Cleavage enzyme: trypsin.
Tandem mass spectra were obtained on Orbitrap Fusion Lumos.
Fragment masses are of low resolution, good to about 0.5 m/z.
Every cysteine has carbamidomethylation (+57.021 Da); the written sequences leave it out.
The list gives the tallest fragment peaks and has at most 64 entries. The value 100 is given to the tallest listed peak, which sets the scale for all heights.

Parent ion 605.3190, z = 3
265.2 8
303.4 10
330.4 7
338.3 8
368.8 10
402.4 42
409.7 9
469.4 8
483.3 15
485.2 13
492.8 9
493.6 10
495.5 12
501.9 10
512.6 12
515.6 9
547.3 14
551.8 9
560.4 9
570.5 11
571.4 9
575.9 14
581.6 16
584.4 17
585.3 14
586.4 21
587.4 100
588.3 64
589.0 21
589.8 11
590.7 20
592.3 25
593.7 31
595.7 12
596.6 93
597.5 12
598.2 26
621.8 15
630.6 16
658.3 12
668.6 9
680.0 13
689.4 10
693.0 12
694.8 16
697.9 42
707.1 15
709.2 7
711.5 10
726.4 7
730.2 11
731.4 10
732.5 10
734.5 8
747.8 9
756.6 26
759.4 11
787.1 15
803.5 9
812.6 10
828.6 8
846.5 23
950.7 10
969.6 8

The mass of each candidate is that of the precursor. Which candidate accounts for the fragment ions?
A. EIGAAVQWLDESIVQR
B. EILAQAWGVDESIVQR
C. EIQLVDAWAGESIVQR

Candidate B, EILAQAWGVDESIVQR. Tally of matched b and y ions: 5 for A, 10 for B and 5 for C.

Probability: 99%
Matched peaks:
b3-H2O	338.3
y3	402.4
y9++	501.9
y11++	630.6
b13-H2O++	697.9
b13++	707.1
b14++	756.6
b7	812.6
y7	846.5